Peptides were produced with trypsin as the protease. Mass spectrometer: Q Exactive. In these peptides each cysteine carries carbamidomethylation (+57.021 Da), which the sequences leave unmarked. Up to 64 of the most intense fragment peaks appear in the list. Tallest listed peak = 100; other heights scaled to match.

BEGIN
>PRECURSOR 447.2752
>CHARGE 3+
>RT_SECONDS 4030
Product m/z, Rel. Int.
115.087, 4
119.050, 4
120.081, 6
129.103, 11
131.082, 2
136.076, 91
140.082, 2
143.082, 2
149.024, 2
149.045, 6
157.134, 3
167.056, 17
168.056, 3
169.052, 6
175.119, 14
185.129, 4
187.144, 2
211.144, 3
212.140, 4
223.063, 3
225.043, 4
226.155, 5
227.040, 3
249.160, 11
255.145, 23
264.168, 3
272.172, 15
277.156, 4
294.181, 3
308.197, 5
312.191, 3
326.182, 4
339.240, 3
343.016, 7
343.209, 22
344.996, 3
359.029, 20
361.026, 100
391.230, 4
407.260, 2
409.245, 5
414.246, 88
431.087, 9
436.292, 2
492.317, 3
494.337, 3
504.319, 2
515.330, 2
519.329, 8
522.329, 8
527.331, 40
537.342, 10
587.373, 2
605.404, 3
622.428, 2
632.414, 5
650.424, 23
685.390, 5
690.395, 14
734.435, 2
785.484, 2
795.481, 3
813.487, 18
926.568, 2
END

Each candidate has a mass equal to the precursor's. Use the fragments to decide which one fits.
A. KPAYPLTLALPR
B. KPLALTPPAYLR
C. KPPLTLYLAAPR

Candidate C. Count of matched b and y ions: 3 for A, 3 for B and 13 for C.

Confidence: 99%
Peak annotations: [(115.087, "int. AA-CO"), (136.076, "Y immonium"), (143.082, "int. AA"), (157.134, "int. LA-CO"), (175.119, "y1"), (185.129, "int. LA"), (211.144, "int. PL"), (226.155, "b2"), (249.160, "int. LY-CO"), (255.145, "y2-NH3"), (264.168, "y5++"), (272.172, "y2"), (277.156, "int. LY"), (294.181, "int. PLT-H2O"), (308.197, "int. PPL"), (312.191, "int. PLT"), (326.182, "y3-NH3"), (343.209, "y3"), (409.245, "int. PPLT"), (414.246, "y4"), (436.292, "b4"), (519.329, "b5-H2O"), (522.329, "int. PPLTL"), (527.331, "y5"), (537.342, "b5"), (622.428, "a6"), (632.414, "b6-H2O"), (650.424, "b6"), (685.390, "int. PPLTLY"), (690.395, "y6"), (795.481, "b7-H2O"), (813.487, "b7"), (926.568, "b8")]